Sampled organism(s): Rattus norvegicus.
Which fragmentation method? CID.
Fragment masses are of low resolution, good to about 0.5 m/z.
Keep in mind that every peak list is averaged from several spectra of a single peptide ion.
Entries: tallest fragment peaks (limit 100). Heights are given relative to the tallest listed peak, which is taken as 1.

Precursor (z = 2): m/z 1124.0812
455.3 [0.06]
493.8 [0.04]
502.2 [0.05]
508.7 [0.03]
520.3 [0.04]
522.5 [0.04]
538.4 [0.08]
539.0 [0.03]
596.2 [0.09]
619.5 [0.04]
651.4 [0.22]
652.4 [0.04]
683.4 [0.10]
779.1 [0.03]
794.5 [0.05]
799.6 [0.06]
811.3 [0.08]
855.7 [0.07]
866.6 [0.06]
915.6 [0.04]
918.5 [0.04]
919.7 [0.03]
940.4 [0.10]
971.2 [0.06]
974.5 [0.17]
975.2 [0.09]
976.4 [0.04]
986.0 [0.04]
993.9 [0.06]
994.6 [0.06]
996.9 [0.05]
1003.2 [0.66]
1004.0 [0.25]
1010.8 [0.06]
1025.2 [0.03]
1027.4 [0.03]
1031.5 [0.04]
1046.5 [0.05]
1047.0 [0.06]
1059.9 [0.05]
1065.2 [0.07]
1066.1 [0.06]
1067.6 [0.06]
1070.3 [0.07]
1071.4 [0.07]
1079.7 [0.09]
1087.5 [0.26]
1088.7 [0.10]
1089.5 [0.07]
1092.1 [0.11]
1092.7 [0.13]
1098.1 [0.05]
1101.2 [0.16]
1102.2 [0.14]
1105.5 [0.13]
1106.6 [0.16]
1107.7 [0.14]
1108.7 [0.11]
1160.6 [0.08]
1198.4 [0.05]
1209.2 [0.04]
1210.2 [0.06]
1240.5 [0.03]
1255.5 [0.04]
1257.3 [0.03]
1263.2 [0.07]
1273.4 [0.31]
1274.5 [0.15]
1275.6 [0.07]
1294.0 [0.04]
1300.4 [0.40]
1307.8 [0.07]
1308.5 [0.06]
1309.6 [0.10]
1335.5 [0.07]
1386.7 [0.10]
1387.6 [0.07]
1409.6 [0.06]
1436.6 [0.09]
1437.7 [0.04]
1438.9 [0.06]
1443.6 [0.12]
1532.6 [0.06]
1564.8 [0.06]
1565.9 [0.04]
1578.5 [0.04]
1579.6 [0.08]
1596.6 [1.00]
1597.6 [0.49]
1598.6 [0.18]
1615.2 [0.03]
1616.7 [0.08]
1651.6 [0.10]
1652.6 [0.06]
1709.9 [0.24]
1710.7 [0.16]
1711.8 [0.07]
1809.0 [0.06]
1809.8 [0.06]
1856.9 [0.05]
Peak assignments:
y6	596.2
y7	683.4
y8	811.3
y9	940.4
y10	1087.5
y11	1273.4
y12	1386.7
y14	1596.6
y15	1709.9
y16	1809.0
y18 2+	1003.2
y19 2+	1067.6
b5	538.4
b6	651.4
b9	974.5
b10	1160.6
b11	1307.8
b12	1436.6
b13	1564.8
y11-H2O	1255.5
y14-NH3	1579.6
b5-H2O	520.3
b6 M+1	652.4
y10 M+1	1088.7
y11 M+1	1274.5
y12 M+1	1387.6
b12 M+1	1437.7
b13 M+1	1565.9
y14 M+1	1597.6
y16 M+1	1809.8
Sequences that fit:
* IEPVVLPLLWFEQSGM[Oxidation]MGGK	50%
* IEPVVLPLLWFEQSGMM[Oxidation]GGK	45%
The site of the modification is ambiguous.
Source protein: Scavenger receptor class B member 1 (Scarb1, P97943) | Location: 406-425 | Taxon: Rattus norvegicus